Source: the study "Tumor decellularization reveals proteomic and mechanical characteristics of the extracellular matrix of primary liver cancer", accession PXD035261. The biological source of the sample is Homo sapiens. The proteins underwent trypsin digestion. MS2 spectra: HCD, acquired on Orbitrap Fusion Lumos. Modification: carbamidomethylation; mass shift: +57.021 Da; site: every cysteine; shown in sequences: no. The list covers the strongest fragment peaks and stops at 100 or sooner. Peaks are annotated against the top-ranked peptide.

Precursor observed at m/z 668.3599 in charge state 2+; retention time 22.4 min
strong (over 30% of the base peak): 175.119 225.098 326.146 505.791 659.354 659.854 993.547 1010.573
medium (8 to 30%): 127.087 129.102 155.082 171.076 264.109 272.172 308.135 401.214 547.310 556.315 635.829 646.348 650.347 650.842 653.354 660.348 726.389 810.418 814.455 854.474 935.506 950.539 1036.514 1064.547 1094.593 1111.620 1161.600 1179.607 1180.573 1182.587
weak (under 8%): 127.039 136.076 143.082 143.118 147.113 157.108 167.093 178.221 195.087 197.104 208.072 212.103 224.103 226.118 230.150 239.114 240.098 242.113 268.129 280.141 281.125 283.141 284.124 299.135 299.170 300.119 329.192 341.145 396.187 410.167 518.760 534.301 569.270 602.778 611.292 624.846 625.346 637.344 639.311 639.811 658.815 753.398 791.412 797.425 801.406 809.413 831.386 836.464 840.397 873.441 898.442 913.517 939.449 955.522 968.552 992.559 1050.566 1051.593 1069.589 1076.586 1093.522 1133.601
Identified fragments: y_1 175.119 | y_3 401.214 | y_7 814.455 | y_8 913.517 | y_9 1010.573 | y_9 2+ 505.791 | y_10 1111.620 | y_10 2+ 556.315 | y_11 2+ 624.846 | b_2 225.098 | b_3 326.146 | b_9 935.506 | b_11 1161.600 | y_1-H2O 157.108 | y_7-NH3 797.425 | y_9-H2O 992.559 | y_9-NH3 993.547 | y_10-NH3 1094.593 | y_10-H2O 2+ 547.310 | b_3-H2O 308.135 | a_2 197.104 | a_11 1133.601 | precursor-H2O 2+ 659.354 | internal HT 239.114 | y_11 2+ M+1 625.346 | precursor-H2O 2+ M+1 659.854
Top candidate: SHTPVSLGRPER, 99%
Formula: C56H94N20O18 | Precursor error: -0.2 ppm | Explained intensity: 57% | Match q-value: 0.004 | From protein: Tubulointerstitial nephritis antigen-like (TINAGL1, Q9GZM7) | Species: Homo sapiens | Order not fixed by the main ion series: S6-R9, P10-E11